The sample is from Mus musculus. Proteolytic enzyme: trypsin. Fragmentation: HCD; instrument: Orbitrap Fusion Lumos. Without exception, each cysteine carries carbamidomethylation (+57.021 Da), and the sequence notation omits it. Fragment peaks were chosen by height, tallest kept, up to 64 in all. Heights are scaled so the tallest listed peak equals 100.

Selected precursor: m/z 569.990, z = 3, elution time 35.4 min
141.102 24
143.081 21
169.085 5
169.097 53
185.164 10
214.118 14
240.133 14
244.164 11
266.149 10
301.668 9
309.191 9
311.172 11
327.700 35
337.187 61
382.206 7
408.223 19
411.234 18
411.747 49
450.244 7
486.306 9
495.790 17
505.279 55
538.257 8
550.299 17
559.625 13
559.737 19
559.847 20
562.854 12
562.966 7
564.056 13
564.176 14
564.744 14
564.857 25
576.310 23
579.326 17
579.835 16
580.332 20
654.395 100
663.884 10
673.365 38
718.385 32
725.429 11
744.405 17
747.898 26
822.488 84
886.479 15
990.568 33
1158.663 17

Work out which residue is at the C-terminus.
K = lysine.

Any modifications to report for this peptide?
Yes. To report: a diglycine remnant of ubiquitin on K16.

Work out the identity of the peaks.
mz,ion
244.164,y2
486.306,y3
654.395,y5
327.700,y5^2
725.429,y6
822.488,y7
411.747,y7^2
990.568,y9
495.790,y9^2
1158.663,y11
579.835,y11^2
663.884,y13^2
143.081,b2
214.118,b3
311.172,b4
382.206,b5
550.299,b7
718.385,b9
886.479,b11
141.102,int(AP-CO)
169.097,int(AP)
240.133,int(AAP)
266.149,int(PAP)
337.187,int(APAP)
411.234,int(PAK(+114.04))
505.279,int(PAPAPA)
579.326,int(PAPAK(+114.04))
580.332,y11^2 M+1

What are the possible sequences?
AAAPAPAPAPAPAPAK(+114.04)PK 98%

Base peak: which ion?
It is y5 at m/z 654.395: the last 5 residues (PAKPK), charge 1+.

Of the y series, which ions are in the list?
y2, y3, y5, y6, y7, y9, y11 and y13.

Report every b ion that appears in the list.
b2, b3, b4, b5, b7, b9 and b11.

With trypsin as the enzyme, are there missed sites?
None.